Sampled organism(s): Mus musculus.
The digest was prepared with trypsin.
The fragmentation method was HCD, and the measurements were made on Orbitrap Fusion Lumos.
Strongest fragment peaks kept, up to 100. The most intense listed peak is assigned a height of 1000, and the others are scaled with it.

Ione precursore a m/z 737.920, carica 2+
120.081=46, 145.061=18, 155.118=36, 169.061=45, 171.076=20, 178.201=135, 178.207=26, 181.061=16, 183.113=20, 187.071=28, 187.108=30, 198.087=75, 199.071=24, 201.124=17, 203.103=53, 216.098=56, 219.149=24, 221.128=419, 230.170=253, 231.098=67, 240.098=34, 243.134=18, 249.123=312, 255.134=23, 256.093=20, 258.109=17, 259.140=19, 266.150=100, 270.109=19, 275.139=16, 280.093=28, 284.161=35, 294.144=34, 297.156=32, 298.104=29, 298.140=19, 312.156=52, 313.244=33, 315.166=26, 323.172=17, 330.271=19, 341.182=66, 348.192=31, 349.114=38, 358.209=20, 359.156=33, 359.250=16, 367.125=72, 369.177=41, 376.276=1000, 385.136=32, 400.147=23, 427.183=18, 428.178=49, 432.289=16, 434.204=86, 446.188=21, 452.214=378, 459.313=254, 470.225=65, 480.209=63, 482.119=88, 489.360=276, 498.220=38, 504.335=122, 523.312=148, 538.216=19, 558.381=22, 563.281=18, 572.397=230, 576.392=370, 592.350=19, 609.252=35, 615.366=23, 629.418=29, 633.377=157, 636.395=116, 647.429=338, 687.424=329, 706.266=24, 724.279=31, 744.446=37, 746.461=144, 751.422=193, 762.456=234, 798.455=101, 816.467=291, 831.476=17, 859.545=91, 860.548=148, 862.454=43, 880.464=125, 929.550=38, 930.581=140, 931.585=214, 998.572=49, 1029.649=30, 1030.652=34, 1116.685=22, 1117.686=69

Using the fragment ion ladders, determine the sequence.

A precursor at m/z 737.920 with charge 2+ means a neutral mass of 1473.825 Da.

In the y series, reading runs from the C-terminus and begins at water plus a proton (19.018):
y1 376.276: +357.258 = K(+229.16)
y2 504.335: +128.059 = Q
y3 633.377: +129.042 = E
y4 746.461: +113.084 = L/I
y5 859.545: +113.084 = L/I
y6 930.581: +71.036 = A
y7 1029.649: +99.068 = V
y8 1116.685: +87.036 = S
Intact peptide (MH+) less the final y ion: 358.15 = a gap of unknown composition

From a start of one proton (1.007), the b ions read from the N-terminal end:
b2 231.098: +230.091 = a gap that may be E + T, or M + V (this step gives no order)
b3 359.156: +128.058 = Q
b4 446.188: +87.032 = S

Result: [gap 230.091]QSVALLEQK[+229.1629], incomplete where a mass is shown. Any L could be I.

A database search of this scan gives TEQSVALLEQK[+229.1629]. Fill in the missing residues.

230.091 Da is TE, whose residues add up to 230.090.
Its calculated mass is 1473.824 Da, and the precursor gives 1473.825.

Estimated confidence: very high
Fragment ions: 203.103 = a2; 230.170 = whole tag; 231.098 = b2; 297.156 = int QSV-H2O; 315.166 = int QSV; 359.156 = b3; 359.250 = y1-NH3; 376.276 = y1; 428.178 = b4-H2O; 446.188 = b4; 504.335 = y2; 615.366 = y3-H2O; 633.377 = y3; 746.461 = y4; 859.545 = y5; 930.581 = y6; 1029.649 = y7; 1030.652 = y7 iso1; 1116.685 = y8